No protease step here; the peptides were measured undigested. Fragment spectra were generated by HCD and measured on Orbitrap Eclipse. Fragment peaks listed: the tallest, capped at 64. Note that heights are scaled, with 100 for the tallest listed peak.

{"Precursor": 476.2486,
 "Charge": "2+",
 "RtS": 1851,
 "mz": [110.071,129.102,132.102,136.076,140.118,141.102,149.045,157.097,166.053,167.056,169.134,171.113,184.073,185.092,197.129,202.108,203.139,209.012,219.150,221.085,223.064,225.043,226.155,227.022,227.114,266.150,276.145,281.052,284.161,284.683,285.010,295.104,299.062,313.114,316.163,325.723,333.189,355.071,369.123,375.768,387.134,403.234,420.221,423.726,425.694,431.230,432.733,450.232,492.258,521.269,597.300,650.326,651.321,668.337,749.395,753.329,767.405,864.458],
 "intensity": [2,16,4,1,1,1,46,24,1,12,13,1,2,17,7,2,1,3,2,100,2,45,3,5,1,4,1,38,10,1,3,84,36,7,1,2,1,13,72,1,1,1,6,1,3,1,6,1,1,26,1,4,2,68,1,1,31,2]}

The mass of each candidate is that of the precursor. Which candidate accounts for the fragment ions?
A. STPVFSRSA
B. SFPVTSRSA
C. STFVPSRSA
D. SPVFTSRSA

D: SPVFTSRSA. In terms of matched b and y ions, the counts are 4 for A, 6 for B, 4 for C and 10 for D.

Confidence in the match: 0.99
Fragment annotation: 333.189 y3, 420.221 y4, 521.269 y5, 668.337 y6, 767.405 y7, 864.458 y8, 432.733 y8++, 185.092 b2, 284.161 b3, 431.230 b4, 316.163 y3-NH3, 650.326 y6-H2O, 749.395 y7-H2O, 423.726 y8-H2O++, 266.150 b3-H2O, 157.097 a2, 403.234 a4, 492.258 int. FTSR